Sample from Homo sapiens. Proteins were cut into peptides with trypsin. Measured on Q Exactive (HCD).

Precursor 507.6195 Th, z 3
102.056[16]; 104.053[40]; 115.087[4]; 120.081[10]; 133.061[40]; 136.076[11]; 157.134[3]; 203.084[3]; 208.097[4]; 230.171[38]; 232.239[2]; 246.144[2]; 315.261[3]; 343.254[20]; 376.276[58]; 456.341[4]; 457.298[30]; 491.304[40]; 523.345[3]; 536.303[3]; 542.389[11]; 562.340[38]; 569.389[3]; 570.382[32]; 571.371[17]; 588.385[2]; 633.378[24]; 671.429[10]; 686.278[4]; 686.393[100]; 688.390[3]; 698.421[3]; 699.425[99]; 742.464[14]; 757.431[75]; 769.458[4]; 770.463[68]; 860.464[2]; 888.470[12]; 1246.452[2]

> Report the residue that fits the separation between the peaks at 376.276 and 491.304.
The residue matching the gap of 115.028 is aspartate (D), residue mass 115.027.

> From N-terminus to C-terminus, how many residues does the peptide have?
It has 10 residues.

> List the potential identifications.
  (+229.16)-LLDDAMAADK(+229.16) | very high

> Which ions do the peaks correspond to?
104.053  Imm-M
203.084  int(AM)
230.171  intact tag
315.261  a(1)
343.254  b(1)
376.276  y(1)
456.341  b(2)
491.304  y(2)
562.340  y(3)
571.371  b(3)
633.378  y(4)
686.393  b(4)
757.431  b(5)
888.470  b(6)